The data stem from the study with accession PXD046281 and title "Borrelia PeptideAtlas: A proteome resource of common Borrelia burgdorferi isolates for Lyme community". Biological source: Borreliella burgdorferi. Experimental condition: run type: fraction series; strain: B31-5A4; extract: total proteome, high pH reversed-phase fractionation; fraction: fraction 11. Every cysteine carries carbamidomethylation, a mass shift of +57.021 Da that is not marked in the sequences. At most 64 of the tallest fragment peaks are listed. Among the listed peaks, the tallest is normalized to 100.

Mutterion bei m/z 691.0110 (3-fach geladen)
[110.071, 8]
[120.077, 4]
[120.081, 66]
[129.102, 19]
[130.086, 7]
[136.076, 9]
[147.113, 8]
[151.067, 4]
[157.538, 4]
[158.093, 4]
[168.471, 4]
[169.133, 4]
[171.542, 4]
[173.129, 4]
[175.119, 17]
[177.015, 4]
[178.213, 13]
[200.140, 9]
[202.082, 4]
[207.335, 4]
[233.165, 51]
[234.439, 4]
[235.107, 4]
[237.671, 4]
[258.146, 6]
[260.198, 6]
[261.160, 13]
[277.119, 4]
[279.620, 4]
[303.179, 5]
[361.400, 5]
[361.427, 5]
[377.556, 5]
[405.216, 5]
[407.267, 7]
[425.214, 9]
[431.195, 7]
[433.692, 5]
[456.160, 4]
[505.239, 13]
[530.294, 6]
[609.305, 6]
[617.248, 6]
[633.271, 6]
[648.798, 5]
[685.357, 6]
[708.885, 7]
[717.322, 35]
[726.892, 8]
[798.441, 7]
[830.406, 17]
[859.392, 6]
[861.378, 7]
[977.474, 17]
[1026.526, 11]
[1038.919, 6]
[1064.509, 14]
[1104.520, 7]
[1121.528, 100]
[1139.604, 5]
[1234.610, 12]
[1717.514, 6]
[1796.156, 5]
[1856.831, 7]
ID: M[Oxidation]NINSGIDALNNLYDFLK [firm]
PTMs: oxidation on M1
Chemical formula: C91H143N23O30S
Theoretical neutral mass: 2070.0092 Da
Precursor mass error: +1.0 ppm
Explained intensity: 28%
Bond coverage: 9 of 17
Neutral mass: 2070.011 Da
Peak labels: 120.08 [imm. F], 129.10 [y1-H2O], 130.09 [y1-NH3], 136.08 [imm. Y], 147.11 [y1], 258.15 [internal-SGI], 260.20 [y2], 407.27 [y3], 425.21 [b4-CH4SO], 505.24 [internal-NNLY], 633.27 [b6], 685.36 [y5], 798.44 [y6], 861.38 [b8], 1026.53 [y8], 1139.60 [y9]